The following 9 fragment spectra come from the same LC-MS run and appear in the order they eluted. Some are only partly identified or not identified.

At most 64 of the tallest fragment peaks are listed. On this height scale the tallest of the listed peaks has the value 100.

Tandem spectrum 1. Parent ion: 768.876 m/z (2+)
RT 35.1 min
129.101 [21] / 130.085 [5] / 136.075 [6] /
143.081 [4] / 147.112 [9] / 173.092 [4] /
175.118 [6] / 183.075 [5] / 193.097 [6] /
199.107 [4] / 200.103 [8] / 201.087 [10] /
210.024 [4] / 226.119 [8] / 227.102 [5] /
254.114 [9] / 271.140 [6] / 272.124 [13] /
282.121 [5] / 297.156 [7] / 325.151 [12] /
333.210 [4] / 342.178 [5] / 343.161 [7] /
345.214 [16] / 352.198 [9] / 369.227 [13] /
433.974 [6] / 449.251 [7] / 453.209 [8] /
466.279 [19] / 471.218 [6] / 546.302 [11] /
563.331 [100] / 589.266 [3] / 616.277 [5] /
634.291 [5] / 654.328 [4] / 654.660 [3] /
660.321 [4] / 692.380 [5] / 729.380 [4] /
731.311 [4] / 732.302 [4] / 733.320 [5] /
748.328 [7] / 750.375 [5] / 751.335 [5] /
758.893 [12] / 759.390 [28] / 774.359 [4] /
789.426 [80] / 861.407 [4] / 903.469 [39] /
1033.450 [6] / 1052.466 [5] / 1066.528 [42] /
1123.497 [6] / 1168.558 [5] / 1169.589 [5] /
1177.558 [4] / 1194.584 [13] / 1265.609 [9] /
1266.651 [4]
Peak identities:
Y immonium 136.075
internal-AA 143.081
a2 173.092
y1 175.118
b2-H2O 183.075
internal-PE-CO 199.107
internal-AQ 200.103
b2 201.087
internal-PE 227.102
b3-H2O 254.114
internal-AAQ 271.140
b3 272.124
b4-H2O 325.151
internal-AAAQ 342.178
b4 343.161
y3-NH3 352.198
y3 369.227
y4-NH3 449.251
b5-H2O 453.209
y4 466.279
b5 471.218
y5-NH3 546.302
y5 563.331
b6-H2O 616.277
b6 634.291
y12-NH3++ 660.321
y6 692.380
b7-NH3 731.311
b7 748.328
y7 789.426
y8 903.469
y9 1066.528
y10-NH3 1177.558
y10 1194.584
y11 1265.609
Possible identities:
- EAAAQYNPEPPPPR | 0.99

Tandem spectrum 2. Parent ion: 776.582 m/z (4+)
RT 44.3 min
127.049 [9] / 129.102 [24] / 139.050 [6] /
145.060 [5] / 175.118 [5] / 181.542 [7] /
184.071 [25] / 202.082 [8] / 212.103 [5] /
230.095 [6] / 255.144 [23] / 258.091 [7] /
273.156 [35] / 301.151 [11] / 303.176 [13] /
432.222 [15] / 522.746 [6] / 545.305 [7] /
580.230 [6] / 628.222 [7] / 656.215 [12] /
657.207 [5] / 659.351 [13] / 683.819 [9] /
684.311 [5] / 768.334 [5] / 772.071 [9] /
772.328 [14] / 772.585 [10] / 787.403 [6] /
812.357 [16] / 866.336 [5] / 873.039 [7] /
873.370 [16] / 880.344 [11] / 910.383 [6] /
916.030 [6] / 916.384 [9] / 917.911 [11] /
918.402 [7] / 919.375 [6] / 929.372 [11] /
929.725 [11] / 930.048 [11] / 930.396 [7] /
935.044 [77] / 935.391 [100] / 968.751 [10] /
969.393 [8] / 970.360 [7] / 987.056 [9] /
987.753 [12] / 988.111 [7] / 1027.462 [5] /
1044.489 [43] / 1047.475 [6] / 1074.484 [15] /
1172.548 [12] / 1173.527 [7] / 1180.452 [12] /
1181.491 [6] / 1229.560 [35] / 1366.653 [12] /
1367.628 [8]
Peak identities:
b2-H2O 127.049
b2 145.060
y1 175.118
internal-PN 212.103
internal-PC[Carbamidomethyl]-CO 230.095
internal-PC[Carbamidomethyl] 258.091
y5++ 273.156
b4 301.151
y3 303.176
y4 432.222
y9++ 522.746
y5 545.305
internal-PC[Carbamidomethyl]HGGA 580.230
y6 659.351
y13++ 683.819
precursor-H2O++++ 772.071
precursor-NH3++++ 772.328
precursor-NH3++++ iso1 772.585
y7 787.403
y15++ 812.357
y17++ 917.911
b17-NH3++ 929.372
y8-NH3 930.396
y25+++ 935.044
y9-NH3 1027.462
y9 1044.489
y11 1172.548
y12 1229.560
y13 1366.653
Possible identities:
- SGVGEC[Carbamidomethyl]GDHPC[Carbamidomethyl]LPNPC[Carbamidomethyl]HGGAPC[Carbamidomethyl]QNLEAGR | 0.98

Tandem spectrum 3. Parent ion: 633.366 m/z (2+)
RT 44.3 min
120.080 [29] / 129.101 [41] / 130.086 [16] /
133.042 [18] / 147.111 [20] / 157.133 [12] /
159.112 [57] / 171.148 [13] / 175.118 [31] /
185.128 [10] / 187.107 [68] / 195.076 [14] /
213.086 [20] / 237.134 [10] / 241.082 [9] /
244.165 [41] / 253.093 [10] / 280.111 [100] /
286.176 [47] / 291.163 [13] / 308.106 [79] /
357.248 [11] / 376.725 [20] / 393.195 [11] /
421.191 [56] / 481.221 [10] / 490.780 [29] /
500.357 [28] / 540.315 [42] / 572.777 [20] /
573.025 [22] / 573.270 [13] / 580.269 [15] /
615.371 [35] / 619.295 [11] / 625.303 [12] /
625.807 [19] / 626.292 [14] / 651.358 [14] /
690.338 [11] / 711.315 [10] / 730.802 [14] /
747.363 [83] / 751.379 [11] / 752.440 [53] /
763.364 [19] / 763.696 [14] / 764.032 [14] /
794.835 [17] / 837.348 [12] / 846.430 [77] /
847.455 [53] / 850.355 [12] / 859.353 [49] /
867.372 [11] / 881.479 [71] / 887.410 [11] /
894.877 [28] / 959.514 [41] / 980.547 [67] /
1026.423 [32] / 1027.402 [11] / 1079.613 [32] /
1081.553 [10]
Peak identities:
a2 159.112
y1 175.118
b2 187.107
b3 286.176
y6++ 376.725
y8++ 490.780
y4 500.357
y9++ 540.315
y5 615.371
b6 651.358
y6 752.440
y7 881.479
y8 980.547
y9 1079.613
Possible identities:
- SVVVEHDVLLR | 0.99

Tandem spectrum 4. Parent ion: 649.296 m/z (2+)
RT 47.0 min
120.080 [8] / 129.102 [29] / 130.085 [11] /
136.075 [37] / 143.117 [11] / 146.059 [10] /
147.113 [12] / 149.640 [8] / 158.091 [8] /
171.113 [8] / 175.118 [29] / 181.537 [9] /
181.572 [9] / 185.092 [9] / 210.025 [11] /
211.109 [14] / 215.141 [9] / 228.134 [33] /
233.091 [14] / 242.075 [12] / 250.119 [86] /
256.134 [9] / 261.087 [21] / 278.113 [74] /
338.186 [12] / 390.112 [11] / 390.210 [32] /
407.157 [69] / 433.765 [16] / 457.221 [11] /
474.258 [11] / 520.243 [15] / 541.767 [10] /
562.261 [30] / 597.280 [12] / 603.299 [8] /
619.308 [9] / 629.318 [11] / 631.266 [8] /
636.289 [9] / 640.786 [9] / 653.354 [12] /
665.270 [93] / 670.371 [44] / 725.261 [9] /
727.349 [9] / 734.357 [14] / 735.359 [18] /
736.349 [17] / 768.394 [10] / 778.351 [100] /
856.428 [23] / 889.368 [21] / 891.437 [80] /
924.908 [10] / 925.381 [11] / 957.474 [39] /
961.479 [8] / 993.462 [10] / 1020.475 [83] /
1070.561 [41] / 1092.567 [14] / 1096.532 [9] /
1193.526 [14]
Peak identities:
Y immonium 136.075
y1-NH3 158.091
y1 175.118
a2 250.119
b2-NH3 261.087
b2 278.113
y3 390.210
b3 407.157
b4 520.243
y5 562.261
precursor-NH3++ 640.786
y6 665.270
y7 778.351
y8 891.437
y9 1020.475
Possible identities:
- NYELLCGDNTR | 0.99

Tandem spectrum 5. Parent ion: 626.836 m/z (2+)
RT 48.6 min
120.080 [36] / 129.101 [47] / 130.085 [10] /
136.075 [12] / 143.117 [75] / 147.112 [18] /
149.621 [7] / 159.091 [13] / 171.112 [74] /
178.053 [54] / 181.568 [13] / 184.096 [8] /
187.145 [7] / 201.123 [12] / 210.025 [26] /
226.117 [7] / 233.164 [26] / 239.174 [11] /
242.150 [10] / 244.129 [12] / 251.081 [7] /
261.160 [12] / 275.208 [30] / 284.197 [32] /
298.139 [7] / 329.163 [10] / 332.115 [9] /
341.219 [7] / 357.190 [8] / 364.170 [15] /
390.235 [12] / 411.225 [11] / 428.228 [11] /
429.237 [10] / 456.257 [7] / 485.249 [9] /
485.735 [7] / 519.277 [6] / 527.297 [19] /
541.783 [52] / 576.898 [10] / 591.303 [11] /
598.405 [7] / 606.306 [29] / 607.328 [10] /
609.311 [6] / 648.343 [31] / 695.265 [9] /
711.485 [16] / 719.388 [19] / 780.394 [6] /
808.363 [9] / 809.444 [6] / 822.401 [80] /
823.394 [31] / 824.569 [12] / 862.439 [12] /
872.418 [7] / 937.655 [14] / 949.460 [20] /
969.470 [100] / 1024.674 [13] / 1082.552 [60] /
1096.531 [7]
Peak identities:
F immonium 120.080
y1-H2O 129.101
y1-NH3 130.085
a2 143.117
y1 147.112
b2 171.112
internal-LS 201.123
internal-LF-CO 233.164
internal-DK 244.129
internal-LF 261.160
y2 275.208
b3 284.197
internal-LFC 364.170
y3 390.235
y4 519.277
y9++ 541.783
y5 606.306
y6 719.388
y7 822.401
y8 969.470
y9 1082.552
Possible identities:
- AVLFCLSEDKK | 0.99

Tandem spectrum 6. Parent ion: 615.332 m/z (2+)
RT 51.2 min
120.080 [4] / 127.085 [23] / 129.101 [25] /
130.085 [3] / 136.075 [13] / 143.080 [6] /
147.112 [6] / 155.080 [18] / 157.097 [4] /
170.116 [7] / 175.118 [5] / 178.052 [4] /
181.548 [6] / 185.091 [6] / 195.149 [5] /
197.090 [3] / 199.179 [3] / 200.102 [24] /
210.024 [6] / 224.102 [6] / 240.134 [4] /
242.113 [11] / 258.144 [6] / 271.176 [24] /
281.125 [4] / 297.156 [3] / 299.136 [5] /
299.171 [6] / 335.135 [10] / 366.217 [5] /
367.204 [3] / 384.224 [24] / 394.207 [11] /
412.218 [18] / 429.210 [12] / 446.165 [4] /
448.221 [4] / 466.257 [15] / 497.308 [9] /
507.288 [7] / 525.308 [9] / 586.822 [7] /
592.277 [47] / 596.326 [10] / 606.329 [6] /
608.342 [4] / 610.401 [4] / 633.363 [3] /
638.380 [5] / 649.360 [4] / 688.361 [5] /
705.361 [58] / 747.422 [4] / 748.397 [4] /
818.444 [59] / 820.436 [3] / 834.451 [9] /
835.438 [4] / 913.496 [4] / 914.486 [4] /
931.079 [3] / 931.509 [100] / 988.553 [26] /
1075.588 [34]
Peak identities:
a2 127.085
y1-H2O 129.101
y1-NH3 130.085
Y immonium 136.075
y1 147.112
b2 155.080
internal-PS-CO 157.097
internal-PS 185.091
b3-H2O 224.102
y2-H2O 240.134
b3 242.113
y2 258.144
b4-H2O 281.125
y3-H2O 297.156
b4 299.136
internal-YNG 335.135
a5 384.224
b5-H2O 394.207
b5 412.218
y4 429.210
internal-YNGQ[Ammonia-loss] 446.165
internal-LYNG 448.221
y8++ 466.257
a6 497.308
b6-H2O 507.288
b6 525.308
y11++ 586.822
y5 592.277
precursor-H2O++ 606.329
b7 638.380
y6 705.361
y7 818.444
y8-NH3 914.486
y8 931.509
y9 988.553
y10 1075.588
Possible identities:
- GPSGLLLYNGQ[Ammonia-loss]K | 0.70
- GPSGLLLYN[Ammonia-loss]GQK | 0.05

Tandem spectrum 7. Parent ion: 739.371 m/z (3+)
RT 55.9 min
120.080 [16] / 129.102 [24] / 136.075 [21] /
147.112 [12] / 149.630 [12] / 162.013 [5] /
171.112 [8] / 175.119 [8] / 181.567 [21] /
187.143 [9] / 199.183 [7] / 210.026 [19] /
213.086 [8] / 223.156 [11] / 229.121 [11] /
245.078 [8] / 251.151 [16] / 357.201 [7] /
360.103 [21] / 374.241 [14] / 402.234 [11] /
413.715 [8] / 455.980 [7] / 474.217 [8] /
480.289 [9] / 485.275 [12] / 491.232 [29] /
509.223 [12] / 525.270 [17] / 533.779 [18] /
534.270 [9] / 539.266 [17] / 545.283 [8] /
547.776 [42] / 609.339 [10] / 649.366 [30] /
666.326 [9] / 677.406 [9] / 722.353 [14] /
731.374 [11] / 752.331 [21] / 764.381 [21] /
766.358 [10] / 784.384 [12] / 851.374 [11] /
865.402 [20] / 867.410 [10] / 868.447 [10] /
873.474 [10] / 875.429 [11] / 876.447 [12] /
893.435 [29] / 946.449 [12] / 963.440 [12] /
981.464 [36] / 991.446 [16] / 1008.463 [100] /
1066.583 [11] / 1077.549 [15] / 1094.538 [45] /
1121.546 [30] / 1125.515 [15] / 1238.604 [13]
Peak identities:
F immonium 120.080
y1-H2O 129.102
y1 147.112
internal-HI-CO 223.156
internal-DE 245.078
internal-HI 251.151
internal-DED 360.103
y3 374.241
b4 480.289
y4-NH3 485.275
b8++ 491.232
b9-NH3++ 539.266
b9++ 547.776
b5 609.339
y5 649.366
y11-NH3++ 666.326
y6 764.381
b7 867.410
y7-H2O 875.429
y7 893.435
b8-H2O 963.440
b8 981.464
y8-NH3 991.446
y8 1008.463
b9 1094.538
y9 1121.546
Possible identities:
- TKHIEEENLIDEDFQNLK selected as M+1 | 0.99

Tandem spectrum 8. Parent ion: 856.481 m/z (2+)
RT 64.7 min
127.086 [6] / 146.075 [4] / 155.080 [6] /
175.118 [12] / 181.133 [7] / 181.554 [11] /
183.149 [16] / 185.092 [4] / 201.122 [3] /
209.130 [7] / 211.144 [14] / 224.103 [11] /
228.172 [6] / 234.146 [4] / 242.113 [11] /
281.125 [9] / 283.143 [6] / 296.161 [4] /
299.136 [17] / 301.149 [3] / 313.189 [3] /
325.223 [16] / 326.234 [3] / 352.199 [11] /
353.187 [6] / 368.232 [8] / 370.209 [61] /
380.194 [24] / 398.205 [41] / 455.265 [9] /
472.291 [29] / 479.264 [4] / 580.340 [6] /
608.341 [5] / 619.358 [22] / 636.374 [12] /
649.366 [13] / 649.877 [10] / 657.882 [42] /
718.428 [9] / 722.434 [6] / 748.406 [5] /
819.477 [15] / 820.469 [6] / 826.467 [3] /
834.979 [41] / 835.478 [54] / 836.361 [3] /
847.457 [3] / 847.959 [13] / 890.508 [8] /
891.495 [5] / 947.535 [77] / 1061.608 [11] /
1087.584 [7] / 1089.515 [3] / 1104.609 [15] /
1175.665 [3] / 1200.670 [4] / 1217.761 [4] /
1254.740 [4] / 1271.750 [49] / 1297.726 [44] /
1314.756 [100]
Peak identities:
a2 127.086
b2 155.080
y1 175.118
b3-H2O 224.103
b3 242.113
b4-H2O 281.125
b4 299.136
a5 370.209
b5-H2O 380.194
b5 398.205
y4-NH3 455.265
y4 472.291
b7 608.341
y5 619.358
y6 718.428
y7 819.477
y8 890.508
y9 947.535
Possible identities:
- GPSGVPLRGATVFPSLR selected as M+1 | 0.90

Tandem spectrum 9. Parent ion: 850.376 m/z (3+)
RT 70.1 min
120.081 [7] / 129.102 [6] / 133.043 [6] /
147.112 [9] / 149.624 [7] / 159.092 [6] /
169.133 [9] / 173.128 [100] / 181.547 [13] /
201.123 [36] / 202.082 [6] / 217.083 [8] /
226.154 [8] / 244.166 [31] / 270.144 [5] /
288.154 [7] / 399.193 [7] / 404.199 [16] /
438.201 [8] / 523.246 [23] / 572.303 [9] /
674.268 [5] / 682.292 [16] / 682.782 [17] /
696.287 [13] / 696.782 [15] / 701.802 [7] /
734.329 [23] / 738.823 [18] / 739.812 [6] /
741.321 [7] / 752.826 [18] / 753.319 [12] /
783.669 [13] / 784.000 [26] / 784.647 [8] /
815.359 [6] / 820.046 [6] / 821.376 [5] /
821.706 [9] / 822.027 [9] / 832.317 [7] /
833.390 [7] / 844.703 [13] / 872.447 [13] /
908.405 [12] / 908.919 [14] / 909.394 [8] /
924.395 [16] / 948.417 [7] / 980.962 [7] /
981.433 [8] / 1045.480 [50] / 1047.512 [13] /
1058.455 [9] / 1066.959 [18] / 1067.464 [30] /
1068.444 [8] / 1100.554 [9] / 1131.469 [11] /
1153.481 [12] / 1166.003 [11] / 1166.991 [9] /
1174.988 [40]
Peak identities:
F immonium 120.081
y1-H2O 129.102
C(cam) immonium 133.043
y1 147.112
a2 173.128
b2 201.123
internal-SE 217.083
y2-H2O 226.154
y2 244.166
b3-H2O 270.144
b3 288.154
b4-H2O 399.193
y3 404.199
y9++ 523.246
y6 734.329
y21+++ 783.669
y21+++ iso1 784.000
y7-NH3 832.317
precursor-NH3+++ 844.703
y8 948.417
y9 1045.480
y19-NH3++ 1058.455
y19++ 1066.959
y19++ iso1 1067.464
y20++ 1131.469
y21-H2O++ 1166.003
y21++ 1174.988
Possible identities:
- SLSEGDITC[Carbamidomethyl]SVGFIPVDGC[Carbamidomethyl]IC[Carbamidomethyl]PK with a calcium ion in place of two protons (+37.947 Da) (unlocalised) | 0.40

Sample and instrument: Material from Homo sapiens was analysed. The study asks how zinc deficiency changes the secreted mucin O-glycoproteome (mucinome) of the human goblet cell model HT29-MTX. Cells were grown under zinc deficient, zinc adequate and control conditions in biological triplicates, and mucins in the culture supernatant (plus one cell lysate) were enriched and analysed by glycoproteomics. Digestion: trypsin. MS2 spectra: HCD, acquired on Orbitrap Eclipse.